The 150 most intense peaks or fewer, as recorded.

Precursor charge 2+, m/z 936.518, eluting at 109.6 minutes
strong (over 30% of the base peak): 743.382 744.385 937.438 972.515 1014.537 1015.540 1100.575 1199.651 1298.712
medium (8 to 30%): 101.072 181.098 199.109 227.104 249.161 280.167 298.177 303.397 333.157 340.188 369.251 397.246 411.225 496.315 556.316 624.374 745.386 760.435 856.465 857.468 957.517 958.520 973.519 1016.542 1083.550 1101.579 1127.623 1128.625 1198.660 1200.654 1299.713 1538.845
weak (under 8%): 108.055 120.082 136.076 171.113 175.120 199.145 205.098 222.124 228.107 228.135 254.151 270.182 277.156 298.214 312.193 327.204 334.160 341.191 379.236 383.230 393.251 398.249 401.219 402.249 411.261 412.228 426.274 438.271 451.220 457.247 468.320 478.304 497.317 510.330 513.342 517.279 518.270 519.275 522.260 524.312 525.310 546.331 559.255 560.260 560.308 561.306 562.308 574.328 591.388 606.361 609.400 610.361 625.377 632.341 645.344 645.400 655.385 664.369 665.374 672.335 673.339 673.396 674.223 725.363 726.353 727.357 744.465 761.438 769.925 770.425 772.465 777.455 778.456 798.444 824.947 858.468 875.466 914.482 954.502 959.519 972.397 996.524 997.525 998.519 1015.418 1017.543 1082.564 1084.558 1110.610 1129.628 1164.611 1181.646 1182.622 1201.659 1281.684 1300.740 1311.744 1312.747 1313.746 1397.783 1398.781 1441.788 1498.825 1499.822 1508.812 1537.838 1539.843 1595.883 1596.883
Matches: {"LYPTVVVQPDGSTINIR": 0.99}
Modifications: none
Molecular formula: C84H138N22O26
Monoisotopic mass: 1871.0153 Da
Matched peaks:
| m/z | ion |
|---|---|
| 101.072 | Imm-Q |
| 136.076 | Imm-Y |
| 175.120 | y1 |
| 249.161 | a2 |
| 277.156 | b2 |
| 280.167 | int(PTV-H2O) |
| 298.177 | int(PTV) |
| 298.214 | int(VVV) |
| 327.204 | int(VVQ) |
| 397.246 | int(PTVV) |
| 398.249 | int(PTVV) M+1 |
| 402.249 | y3 |
| 426.274 | int(VVVQ) |
| 457.247 | b4-H2O |
| 496.315 | int(PTVVV) |
| 497.317 | int(PTVVV) M+1 |
| 546.331 | a5 |
| 556.316 | b5-H2O |
| 574.328 | b5 |
| 624.374 | int(PTVVVQ) |
| 625.377 | int(PTVVVQ) M+1 |
| 645.400 | a6 |
| 655.385 | b6-H2O |
| 673.396 | b6 |
| 744.465 | a7 |
| 760.435 | y7 |
| 761.438 | y7 M+1 |
| 772.465 | b7 |
| 798.444 | y15++ |
| 875.466 | y8 |
| 954.502 | y9-H2O |
| 972.515 | y9 |
| 973.519 | y9 M+1 |
| 1082.564 | y10-H2O |
| 1083.550 | y10-NH3 |
| 1084.558 | y10-NH3 M+1 |
| 1100.575 | y10 |
| 1101.579 | y10 M+1 |
| 1182.622 | y11-NH3 |
| 1199.651 | y11 |
| 1200.654 | y11 M+1 |
| 1201.659 | y11 M+2 |
| 1281.684 | y12-NH3 |
| 1298.712 | y12 |
| 1299.713 | y12 M+1 |
| 1397.783 | y13 |
| 1398.781 | y13 M+1 |
| 1498.825 | y14 |
| 1499.822 | y14 M+1 |
| 1595.883 | y15 |
| 1596.883 | y15 M+1 |

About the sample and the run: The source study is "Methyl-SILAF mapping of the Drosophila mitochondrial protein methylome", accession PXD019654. The sample comes from Drosophila melanogaster. Proteolytic enzyme: trypsin. Fragmentation was carried out by HCD.